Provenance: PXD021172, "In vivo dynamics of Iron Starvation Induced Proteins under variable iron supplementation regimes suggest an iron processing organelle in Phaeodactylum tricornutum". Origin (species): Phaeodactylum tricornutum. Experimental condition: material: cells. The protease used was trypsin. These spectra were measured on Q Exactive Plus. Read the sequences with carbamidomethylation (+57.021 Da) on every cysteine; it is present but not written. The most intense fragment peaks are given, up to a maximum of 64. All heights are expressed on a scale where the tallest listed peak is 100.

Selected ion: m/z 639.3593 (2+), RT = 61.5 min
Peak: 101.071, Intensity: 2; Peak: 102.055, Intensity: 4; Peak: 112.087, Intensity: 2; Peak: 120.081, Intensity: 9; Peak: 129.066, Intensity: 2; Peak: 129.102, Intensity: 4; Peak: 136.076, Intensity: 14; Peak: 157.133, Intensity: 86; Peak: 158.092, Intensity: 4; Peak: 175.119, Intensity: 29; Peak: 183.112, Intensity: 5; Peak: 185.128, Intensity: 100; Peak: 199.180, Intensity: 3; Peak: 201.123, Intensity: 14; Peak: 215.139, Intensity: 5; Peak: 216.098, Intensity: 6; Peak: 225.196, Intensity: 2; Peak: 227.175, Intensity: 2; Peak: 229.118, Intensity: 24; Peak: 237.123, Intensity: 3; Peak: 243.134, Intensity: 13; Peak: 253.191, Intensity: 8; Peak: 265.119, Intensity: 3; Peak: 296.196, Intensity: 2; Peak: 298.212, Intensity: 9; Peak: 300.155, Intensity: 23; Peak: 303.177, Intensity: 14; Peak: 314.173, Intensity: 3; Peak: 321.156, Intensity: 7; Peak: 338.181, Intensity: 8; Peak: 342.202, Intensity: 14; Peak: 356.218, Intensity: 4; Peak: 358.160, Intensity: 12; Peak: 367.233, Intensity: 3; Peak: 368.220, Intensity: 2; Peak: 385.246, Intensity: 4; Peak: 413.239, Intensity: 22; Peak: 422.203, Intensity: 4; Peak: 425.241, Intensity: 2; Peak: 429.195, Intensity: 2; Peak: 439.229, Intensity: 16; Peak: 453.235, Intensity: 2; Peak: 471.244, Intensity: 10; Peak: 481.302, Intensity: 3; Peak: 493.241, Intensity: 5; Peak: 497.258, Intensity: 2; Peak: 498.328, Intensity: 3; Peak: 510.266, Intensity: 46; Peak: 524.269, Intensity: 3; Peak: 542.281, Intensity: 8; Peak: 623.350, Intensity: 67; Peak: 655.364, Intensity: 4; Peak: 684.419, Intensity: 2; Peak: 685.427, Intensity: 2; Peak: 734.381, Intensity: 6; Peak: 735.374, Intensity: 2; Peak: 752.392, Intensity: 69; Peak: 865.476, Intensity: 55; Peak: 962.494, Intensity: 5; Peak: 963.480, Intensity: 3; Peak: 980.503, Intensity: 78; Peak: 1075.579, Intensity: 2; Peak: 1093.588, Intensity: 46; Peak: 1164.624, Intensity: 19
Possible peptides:
1. LALDLEIATYR: 70%
2. LALDIEIATYR: 30%
Measured neutral mass: 1276.704 Da
Peak identities under the best match: y1 (175.119); y2 (338.181); y3 (439.229); y4 (510.266); y5 (623.350); y6 (752.392); y7 (865.476); y8 (980.503); y9 (1093.588); y10 (1164.624); b2 (185.128); b3 (298.212); b4 (413.239); b6 (655.364); y1-NH3 (158.092); y2-NH3 (321.156); y3-NH3 (422.203); y4-NH3 (493.241); y5-H2O²⁺ (303.177); y6-H2O (734.381); y8-H2O (962.494); y8-NH3 (963.480); y9-H2O (1075.579); a2 (157.133); a4 (385.246); internal-LD-CO (201.123); internal-LE-CO (215.139); internal-LD (229.118); internal-TY-CO (237.123); internal-LE (243.134); internal-TY (265.119); internal-ALD (300.155); internal-EIA (314.173); internal-LDL (342.202); internal-LEI (356.218); internal-DLE (358.160); internal-LDLE (471.244); imm E (102.055); imm R-NH3 (112.087); imm Y (136.076)